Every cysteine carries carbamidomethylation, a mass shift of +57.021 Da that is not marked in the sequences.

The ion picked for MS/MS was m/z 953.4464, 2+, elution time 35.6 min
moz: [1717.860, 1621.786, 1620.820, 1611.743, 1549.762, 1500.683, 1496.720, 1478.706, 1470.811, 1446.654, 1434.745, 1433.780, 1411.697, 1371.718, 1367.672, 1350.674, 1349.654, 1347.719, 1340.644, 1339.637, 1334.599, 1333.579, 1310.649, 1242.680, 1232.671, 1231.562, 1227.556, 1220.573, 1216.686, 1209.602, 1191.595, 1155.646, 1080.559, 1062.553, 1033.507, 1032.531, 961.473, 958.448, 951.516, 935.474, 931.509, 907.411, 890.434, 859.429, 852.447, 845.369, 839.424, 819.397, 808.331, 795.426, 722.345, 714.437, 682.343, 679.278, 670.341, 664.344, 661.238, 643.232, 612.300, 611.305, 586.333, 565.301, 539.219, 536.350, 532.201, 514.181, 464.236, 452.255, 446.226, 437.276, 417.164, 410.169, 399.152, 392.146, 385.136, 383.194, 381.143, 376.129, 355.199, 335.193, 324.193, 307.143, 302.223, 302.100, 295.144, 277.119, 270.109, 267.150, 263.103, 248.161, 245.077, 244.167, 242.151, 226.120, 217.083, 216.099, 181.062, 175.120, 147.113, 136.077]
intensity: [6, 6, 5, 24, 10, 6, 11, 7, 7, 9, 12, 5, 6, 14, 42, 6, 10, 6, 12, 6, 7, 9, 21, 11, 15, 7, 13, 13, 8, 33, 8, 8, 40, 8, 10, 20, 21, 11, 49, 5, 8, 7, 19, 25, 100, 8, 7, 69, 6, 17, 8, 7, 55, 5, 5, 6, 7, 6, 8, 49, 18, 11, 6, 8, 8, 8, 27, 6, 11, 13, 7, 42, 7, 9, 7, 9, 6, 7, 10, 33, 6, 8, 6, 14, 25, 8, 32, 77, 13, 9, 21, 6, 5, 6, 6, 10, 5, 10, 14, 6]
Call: FFDEGTEEVGLAFESTK
Reliability: secure, 99%
Theoretical neutral mass: 1904.8680 Da | Intensity explained: 54% | Cleavages seen: 15 of 16 | Measured neutral mass: 1904.878 Da
Assignments:
147.113 y1+
217.083 int. ES
242.151 int. GLA
245.077 int. DE
248.161 y2+
263.103 int. FD
267.150 a2+
277.119 int. FE
295.144 b2+
302.100 int. DEG
335.193 y3+
392.146 int. FDE
410.169 b3+
417.164 int. EGTE
446.226 y4-H2O+
464.236 y4+
539.219 b4+
611.305 y5+
679.278 b6-H2O+
682.343 y6+
795.426 y7+
852.447 y8+
951.516 y9+
1062.553 y10-H2O+
1080.559 y10+
1191.595 y11-H2O+
1209.602 y11+
1310.649 y12+
1349.654 y13-H2O+
1367.672 y13+
1478.706 y14-H2O+
1496.720 y14+
1611.743 y15+

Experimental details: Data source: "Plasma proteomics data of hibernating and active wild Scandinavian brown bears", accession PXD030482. The sample was sourced from Ursus arctos arctos. Cleavage enzyme: trypsin. These are HCD spectra acquired on Q Exactive HF.